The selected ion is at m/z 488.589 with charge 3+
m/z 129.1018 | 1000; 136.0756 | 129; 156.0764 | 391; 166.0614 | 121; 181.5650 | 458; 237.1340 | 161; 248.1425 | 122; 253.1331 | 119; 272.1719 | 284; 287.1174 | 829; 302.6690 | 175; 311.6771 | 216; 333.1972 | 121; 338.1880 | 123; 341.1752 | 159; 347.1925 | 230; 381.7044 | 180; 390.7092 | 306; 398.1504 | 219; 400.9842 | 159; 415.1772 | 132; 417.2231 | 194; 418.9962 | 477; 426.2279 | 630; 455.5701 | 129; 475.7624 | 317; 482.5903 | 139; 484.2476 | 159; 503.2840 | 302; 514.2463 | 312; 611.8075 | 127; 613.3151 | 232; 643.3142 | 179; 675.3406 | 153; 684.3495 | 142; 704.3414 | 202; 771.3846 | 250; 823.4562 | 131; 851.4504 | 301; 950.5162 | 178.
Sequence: VHRQTASAVVQHM (99%)
Formula: C61H102N22O18S | Calculated monoisotopic mass: 1462.7463 Da | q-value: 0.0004 | Taxon: Homo sapiens | Precursor neutral mass: 1462.745 Da
Labelled peaks:
| m/z | ion |
|---|---|
| 237.13 | b_2 |
| 287.12 | y_2 |
| 302.67 | b_5-H2O++ |
| 311.68 | b_5++ |
| 338.19 | b_6-H2O++ |
| 347.19 | b_6++ |
| 381.70 | b_7-H2O++ |
| 390.71 | b_7++ |
| 398.15 | y_3-NH3 |
| 415.18 | y_3 |
| 417.22 | b_8-H2O++ |
| 426.23 | b_8++ |
| 455.57 | y_12+++ |
| 475.76 | b_9++ |
| 482.59 | precursor-H2O+++ |
| 503.28 | b_4-H2O |
| 514.25 | y_4 |
| 613.32 | y_5 |
| 684.35 | y_6 |
| 771.38 | y_7 |
| 823.46 | a_8 |
| 851.45 | b_8 |
| 950.52 | b_9 |

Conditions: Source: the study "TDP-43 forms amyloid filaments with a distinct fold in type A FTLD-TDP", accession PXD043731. Taxonomy: Homo sapiens. The proteins had been digested by chymotrypsin. The instrument in this experiment was Orbitrap Eclipse; ions were fragmented by HCD.